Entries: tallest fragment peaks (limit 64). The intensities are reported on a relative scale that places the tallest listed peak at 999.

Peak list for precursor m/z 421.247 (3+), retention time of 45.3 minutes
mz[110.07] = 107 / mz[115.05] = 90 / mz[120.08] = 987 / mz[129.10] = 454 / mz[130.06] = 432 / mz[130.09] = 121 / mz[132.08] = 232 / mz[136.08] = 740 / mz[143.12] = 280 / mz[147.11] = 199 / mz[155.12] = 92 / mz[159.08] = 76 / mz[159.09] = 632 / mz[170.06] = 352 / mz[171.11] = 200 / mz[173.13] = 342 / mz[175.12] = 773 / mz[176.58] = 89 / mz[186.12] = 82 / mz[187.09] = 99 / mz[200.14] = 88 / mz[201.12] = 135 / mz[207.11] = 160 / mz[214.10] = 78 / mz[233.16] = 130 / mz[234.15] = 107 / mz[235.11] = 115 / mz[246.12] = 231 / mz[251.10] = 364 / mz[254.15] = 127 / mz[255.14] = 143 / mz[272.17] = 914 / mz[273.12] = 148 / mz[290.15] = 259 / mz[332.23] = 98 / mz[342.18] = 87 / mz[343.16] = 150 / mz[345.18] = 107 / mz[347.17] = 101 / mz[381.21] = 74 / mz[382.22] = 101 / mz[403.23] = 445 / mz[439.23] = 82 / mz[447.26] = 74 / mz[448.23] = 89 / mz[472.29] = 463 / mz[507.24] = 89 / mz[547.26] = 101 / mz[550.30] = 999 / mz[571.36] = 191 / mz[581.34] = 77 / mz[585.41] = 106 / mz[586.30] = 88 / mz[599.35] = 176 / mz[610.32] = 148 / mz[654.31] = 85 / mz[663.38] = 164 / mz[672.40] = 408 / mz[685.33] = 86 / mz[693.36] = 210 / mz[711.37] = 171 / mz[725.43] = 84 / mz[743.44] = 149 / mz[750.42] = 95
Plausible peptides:
1. KKPSASIFLDR (confidence 99%)
Modifications: none
Molecular formula: C57H96N16O16
Calculated mass: 1260.7190 Da
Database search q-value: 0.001
Source protein: Putative transcription elongation factor SPT5 homolog 1 (At4g08350, Q9STN3)
Residues: 83-93
Organism: Arabidopsis thaliana
Precursor neutral mass: 1260.719 Da
Order not shown by the fragments: P3-A5
Marked peaks:
mz[110.07] = 107 [none] / mz[115.05] = 90 [none] / mz[120.08] = 987 [immonium F] / mz[129.10] = 454 [b2(2+)] / mz[130.06] = 432 [none] / mz[130.09] = 121 [none] / mz[132.08] = 232 [none] / mz[136.08] = 740 [none] / mz[143.12] = 280 [none] / mz[147.11] = 199 [none] / mz[155.12] = 92 [none] / mz[159.08] = 76 [none] / mz[159.09] = 632 [none] / mz[170.06] = 352 [none] / mz[171.11] = 200 [none] / mz[173.13] = 342 [none] / mz[175.12] = 773 [y1] / mz[176.58] = 89 [none] / mz[186.12] = 82 [none] / mz[187.09] = 99 [none] / mz[200.14] = 88 [none] / mz[201.12] = 135 [none] / mz[207.11] = 160 [none] / mz[214.10] = 78 [none] / mz[233.16] = 130 [none] / mz[234.15] = 107 [none] / mz[235.11] = 115 [none] / mz[246.12] = 231 [none] / mz[251.10] = 364 [none] / mz[254.15] = 127 [none] / mz[255.14] = 143 [none] / mz[272.17] = 914 [none] / mz[273.12] = 148 [y2-NH3] / mz[290.15] = 259 [y2] / mz[332.23] = 98 [none] / mz[342.18] = 87 [none] / mz[343.16] = 150 [internal PSAS] / mz[345.18] = 107 [none] / mz[347.17] = 101 [none] / mz[381.21] = 74 [none] / mz[382.22] = 101 [none] / mz[403.23] = 445 [y3] / mz[439.23] = 82 [none] / mz[447.26] = 74 [none] / mz[448.23] = 89 [none] / mz[472.29] = 463 [none] / mz[507.24] = 89 [none] / mz[547.26] = 101 [none] / mz[550.30] = 999 [y4] / mz[571.36] = 191 [none] / mz[581.34] = 77 [b6-H2O] / mz[585.41] = 106 [none] / mz[586.30] = 88 [none] / mz[599.35] = 176 [b6] / mz[610.32] = 148 [none] / mz[654.31] = 85 [none] / mz[663.38] = 164 [y5] / mz[672.40] = 408 [none] / mz[685.33] = 86 [none] / mz[693.36] = 210 [none] / mz[711.37] = 171 [none] / mz[725.43] = 84 [none] / mz[743.44] = 149 [none] / mz[750.42] = 95 [y6]
Probable co-eluting peptide: VATVSLPR, charge 2, m/z 421.76; its peaks: b2 171.11, y2 272.17, y4 472.29, y5 571.36, y6 672.40, y7 743.44

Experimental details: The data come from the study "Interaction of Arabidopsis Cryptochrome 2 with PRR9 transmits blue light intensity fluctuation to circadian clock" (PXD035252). Sample origin: Arabidopsis thaliana. Peptides were produced with trypsin as the protease. Mass spectrometer Orbitrap Fusion Lumos, fragmentation HCD.